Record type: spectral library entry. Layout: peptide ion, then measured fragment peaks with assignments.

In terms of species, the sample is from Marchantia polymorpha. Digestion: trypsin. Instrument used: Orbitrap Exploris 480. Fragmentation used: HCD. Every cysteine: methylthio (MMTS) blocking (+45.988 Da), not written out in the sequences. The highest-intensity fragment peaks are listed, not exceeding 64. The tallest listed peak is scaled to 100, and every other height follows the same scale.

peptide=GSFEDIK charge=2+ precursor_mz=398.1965
120.081, 100.0 immonium F; 127.050, 3.4 b2-H2O; 129.102, 26.7 y1-H2O; 130.086, 17.6 y1-NH3
136.075, 10.7; 145.061, 21.8 b2; 147.105, 1.1; 147.113, 42.6 y1
158.092, 1.6; 159.112, 2.1; 162.091, 1.7; 172.075, 1.9
173.128, 5.1; 175.119, 4.2; 185.165, 1.2; 189.102, 5.3
197.128, 1.1; 201.123, 6.9; 207.112, 27.0 int SF-CO; 217.096, 1.1 int SF-H2O
227.066, 1.8 int ED-H2O; 235.107, 4.8 int SF; 242.186, 5.4 y2-H2O; 245.077, 8.6 int ED
245.124, 1.8; 246.123, 6.0; 249.123, 10.5 int FE-CO; 249.159, 2.7
260.196, 57.5 y2; 262.150, 4.4; 274.118, 6.5 b3-H2O; 277.118, 12.8 int FE
292.129, 1.4 b3; 312.154, 1.1; 326.170, 6.0 y5 2+; 365.714, 1.0
375.223, 16.0 y3; 392.111, 1.2; 392.144, 38.8 int FED; 403.161, 1.3 b4-H2O
448.214, 5.6; 477.233, 6.3; 479.175, 1.0 int SFED; 486.254, 12.4 y4-H2O
504.217, 1.1; 504.265, 37.8 y4; 505.226, 1.4 int FEDI; 518.187, 3.3 b5-H2O
519.275, 2.8; 595.282, 9.7; 615.310, 1.2; 632.357, 1.3
633.323, 1.0 y5-H2O; 651.263, 1.0; 651.334, 34.4 y5; 651.405, 1.1
664.299, 1.4; 682.314, 17.5
Posterior probability: 0.99

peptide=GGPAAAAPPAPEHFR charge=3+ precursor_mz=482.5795
129.102, 11.5; 130.086, 6.3; 131.070, 4.3; 136.075, 4.3
141.102, 28.0 int PA-CO; 143.081, 13.4 int AA; 147.113, 11.6; 169.097, 29.5 int PA
175.119, 9.4 y1; 185.165, 62.4; 186.123, 5.4; 195.112, 6.3 int PP
203.102, 5.1; 212.103, 33.4 b3; 213.159, 15.4; 214.118, 11.0 int AAA
238.118, 6.2; 240.134, 20.1 int PAA; 255.145, 12.3 a4; 266.150, 13.5 int APP
283.139, 15.3 b4; 309.155, 10.3; 311.171, 8.1 int PAAA; 322.187, 4.3 y2
326.181, 6.7 a5; 343.174, 28.6 y5 2+; 354.176, 9.3 b5; 362.631, 5.0
378.692, 4.7 y6 2+; 382.208, 24.4 int PAAAA; 399.650, 6.6; 408.235, 4.8
425.213, 5.8 b6; 426.252, 5.9; 427.219, 21.0 y7 2+; 436.229, 10.1
436.667, 4.6; 440.250, 4.6; 454.204, 15.8; 454.301, 27.7
459.245, 12.2 y3; 475.745, 100.0 y8 2+; 479.261, 9.9 int PAAAAP; 493.249, 8.3
496.250, 8.4 b7; 525.339, 4.7; 550.271, 9.0; 567.287, 7.2
588.288, 8.0 y4; 662.371, 5.0; 663.360, 4.7; 668.315, 4.4 y5-NH3
685.340, 70.0 y5; 734.425, 4.6; 742.265, 5.3; 752.365, 54.7
756.377, 18.6 y6; 762.418, 5.2; 780.423, 16.0; 816.304, 4.9
851.498, 7.5; 853.430, 74.5 y7; 865.451, 16.8; 950.483, 25.8 y8
Posterior probability: 0.99

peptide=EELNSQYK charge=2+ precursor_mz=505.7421
129.066, 13.6; 129.102, 31.4 y1-H2O; 130.050, 4.2; 130.086, 23.7 y1-NH3
136.075, 14.7 immonium Y; 141.102, 6.5; 147.113, 33.8 y1; 167.081, 14.8
168.065, 5.9; 169.097, 8.8; 175.119, 4.9; 183.113, 9.9
195.076, 35.1; 197.128, 5.6; 202.082, 7.5 int NS; 211.107, 4.6
213.087, 37.7; 215.139, 5.2; 216.097, 20.7 int SQ; 228.134, 16.5 int LN
231.097, 62.7 a2; 240.134, 6.9; 241.081, 38.1 b2-H2O; 259.092, 32.5 b2
264.134, 4.9; 292.165, 7.4 y2-H2O; 295.104, 4.1; 308.160, 5.8
310.176, 58.1 y2; 312.131, 4.5 int NSQ-H2O; 313.113, 9.5; 315.166, 7.2 int LNS
330.140, 17.5 int NSQ; 354.165, 7.1 b3-H2O; 363.185, 4.3; 368.188, 5.0 y6-NH3 2+
379.161, 5.8 int SQY; 405.176, 4.2; 420.225, 11.3 y3-H2O; 421.206, 18.4 y3-NH3
423.187, 8.0; 426.199, 4.6; 435.240, 6.9; 438.232, 8.6 y3
441.220, 9.4 y7 2+; 443.225, 4.9 int LNSQ; 472.219, 4.1; 490.227, 4.2
493.204, 5.0 int NSQY; 525.265, 65.6 y4; 555.241, 6.0 b5-H2O; 604.271, 5.9
605.258, 8.1; 621.299, 8.9 y5-H2O; 622.281, 47.0 y5-NH3; 630.346, 11.6
639.309, 100.0 y5; 650.276, 9.8; 681.378, 5.0; 701.381, 7.6
735.369, 9.9 y6-NH3; 752.392, 56.2 y6; 772.418, 7.6; 881.436, 5.4 y7
Posterior probability: 0.99